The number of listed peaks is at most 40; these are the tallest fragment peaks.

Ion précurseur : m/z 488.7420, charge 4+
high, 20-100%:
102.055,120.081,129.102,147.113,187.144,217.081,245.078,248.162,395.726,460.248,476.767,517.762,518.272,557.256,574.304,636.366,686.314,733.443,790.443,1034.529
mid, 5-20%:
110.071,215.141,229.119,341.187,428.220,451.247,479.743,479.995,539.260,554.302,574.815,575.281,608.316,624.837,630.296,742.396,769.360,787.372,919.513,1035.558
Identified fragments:
m/z 147.11: y1
m/z 248.16: y2
m/z 636.37: y5
m/z 790.44: y7
m/z 395.73: y7²⁺
m/z 460.25: y8²⁺
m/z 1034.53: y9
m/z 517.76: y9²⁺
m/z 574.30: y10²⁺
m/z 624.84: y11²⁺
m/z 608.32: y16³⁺
m/z 129.10: y1-H2O
m/z 451.25: y8-H2O²⁺
m/z 341.19: b3-H2O
m/z 428.22: b4-H2O
m/z 557.26: b5-H2O
m/z 102.06: a1
m/z 187.14: int(TL-CO)
m/z 215.14: int(TL)
m/z 217.08: int(SE)
m/z 229.12: int(LD)
m/z 245.08: int(DE)
Proposed peptide: ETKSEETLDEGPPKYTK, confident, 99%
From protein: Peptidyl-prolyl cis-trans isomerase FKBP3 (FKBP3, Q00688); Location: 97-113; Stretches of unproven order: T2-E6, G11-P12, P13-Y15

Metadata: Source species: Homo sapiens. Protease used: trypsin. Fragmentation = HCD.